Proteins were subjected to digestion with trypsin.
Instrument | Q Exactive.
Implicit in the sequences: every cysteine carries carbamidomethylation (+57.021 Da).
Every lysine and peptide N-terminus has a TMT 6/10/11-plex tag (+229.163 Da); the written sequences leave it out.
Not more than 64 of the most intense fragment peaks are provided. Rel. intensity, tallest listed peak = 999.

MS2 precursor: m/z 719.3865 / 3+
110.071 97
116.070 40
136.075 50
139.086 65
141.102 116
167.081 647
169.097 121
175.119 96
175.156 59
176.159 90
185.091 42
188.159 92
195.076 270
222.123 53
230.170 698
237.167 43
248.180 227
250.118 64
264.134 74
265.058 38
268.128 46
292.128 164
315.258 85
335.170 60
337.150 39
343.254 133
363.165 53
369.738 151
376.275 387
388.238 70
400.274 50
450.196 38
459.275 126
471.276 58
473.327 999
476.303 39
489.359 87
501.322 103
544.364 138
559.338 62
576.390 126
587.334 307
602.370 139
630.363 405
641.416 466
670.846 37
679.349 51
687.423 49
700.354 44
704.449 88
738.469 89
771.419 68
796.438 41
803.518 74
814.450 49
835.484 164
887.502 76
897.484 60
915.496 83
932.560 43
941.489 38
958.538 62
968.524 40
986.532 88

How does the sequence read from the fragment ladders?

The precursor ion (m/z 719.3865, charge 3+) has a neutral mass of 2155.138 Da.

The y-ion series, read from the C-terminus, with a start of 19.018 (water plus a proton):
y1 376.275: +357.257 = K(+229.16)
y2 473.327: +97.052 = P
y3 544.364: +71.037 = A
y4 641.416: +97.052 = P
y5 738.469: +97.053 = P
Difference between MH+ and the last y ion: 1417.68 = a gap of unknown composition

Here is the b series, read from the N-terminus and starting from a proton (1.007):
b1 343.254: +342.247 = L/I with the terminal +229.16
b2 400.274: +57.020 = G
b3 501.322: +101.048 = T
b4 630.363: +129.041 = E
b6 814.450: +184.087 = a gap that may be P + S (this step gives no order)
b7 915.496: +101.046 = T
b8 986.532: +71.036 = A

b 986.532 plus y 738.469 differs from the neutral mass plus two protons by 432.15 = a gap of unknown composition

From these steps alone: LGTE[184.087]TA[432.15]PPAPK. Any L could be I.

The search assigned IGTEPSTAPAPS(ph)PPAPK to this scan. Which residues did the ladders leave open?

PS weighs 184.085, for the gap of 184.087.
PAPS(ph) weighs 432.141, for the gap of 432.15.
Its calculated mass is 2155.133 Da, and the precursor gives 2155.138.

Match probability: 99%
Marked peaks:
376.275 y_1
473.327 y_2
237.167 y_2²⁺
544.364 y_3
641.416 y_4
738.469 y_5
369.738 y_5²⁺
343.254 b_1
400.274 b_2
501.322 b_3
630.363 b_4
814.450 b_6
915.496 b_7
986.532 b_8
796.438 b_6-H2O
897.484 b_7-H2O
968.524 b_8-H2O
315.258 a_1
602.370 a_4
887.502 a_7
958.538 a_8
230.170 whole tag